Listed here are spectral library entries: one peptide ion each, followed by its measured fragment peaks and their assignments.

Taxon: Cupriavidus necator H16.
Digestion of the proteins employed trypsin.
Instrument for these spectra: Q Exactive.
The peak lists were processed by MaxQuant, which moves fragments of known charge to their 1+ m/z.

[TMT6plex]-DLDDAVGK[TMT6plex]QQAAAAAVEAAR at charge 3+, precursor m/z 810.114
> 101.072 2 (Imm-Q)
> 110.072 3
> 112.088 3 (Imm-R-NH3)
> 115.087 1
> 116.072 1
> 120.082 5
> 136.076 3
> 141.103 1
> 143.119 2
> 155.127 2
> 156.124 1
> 158.093 3 (y1-NH3+)
> 159.093 5
> 169.098 1
> 171.114 1
> 173.151 4
> 175.120 15 (y1+)
> 186.154 2
> 212.104 2
> 229.120 1
> 229.131 1 (y2-NH3+)
> 230.171 26 (intact tag)
> 242.188 1
> 247.198 2
> 257.163 1
> 271.178 1
> 272.174 1
> 273.214 2
> 301.210 2
> 315.261 2
> 317.194 3 (y3+)
> 327.132 2
> 343.257 3
> 345.199 5 (b1+)
> 372.246 1
> 373.258 2
> 376.277 9
> 414.293 2
> 430.289 1 (a2+)
> 433.299 2
> 458.284 1 (b2+)
> 473.330 4
> 504.373 1
> 527.379 2
> 534.349 1
> 573.309 5 (b3+)
> 586.341 1
> 629.345 1
> 657.377 1
> 676.348 1
> 677.349 2
> 688.337 9 (b4+)
> 714.400 4
> 719.428 3
> 758.417 2 (y8+)
> 759.371 4 (b5+)
> 772.448 1
> 773.448 1
> 778.947 1
> 785.953 2 (y14++)
> 829.455 3 (y9+)
> 833.474 2
> 847.382 2
> 858.446 3 (b6+)
> 861.471 5
> 871.993 3
> 900.488 3 (y10+)
> 960.538 3
> 1028.549 3 (y11+)
> 1100.578 1
> 1128.602 4
> 1156.609 3 (y12+)
> 1244.730 1 (a8+)
> 1246.609 1
> 1272.726 3 (b8+)
> 1275.693 2
> 1276.603 2
> 1372.785 3 (a9+)
> 1400.782 4 (b9+)
> 1461.699 1
> 1463.725 4
> 1512.862 2
> 1528.836 4 (b10+)
> 1557.808 6
> 1571.889 4 (a11+)
> 1586.867 1
> 1599.882 6 (b11+)
> 1601.818 5
> 1670.921 4 (b12+)
> 1740.990 8 (y16+)
> 1812.989 5 (b14+)
> 1856.024 4 (y17+)
> 1884.024 7 (b15+)
> 1971.043 1 (y18+)
> 2084.135 3 (y19+)
> 2113.137 2
> 2274.208 25
> 2410.310 6
> 2412.298 2
> 2428.324 100 (prec+)
Confidence in the match: firm, 99%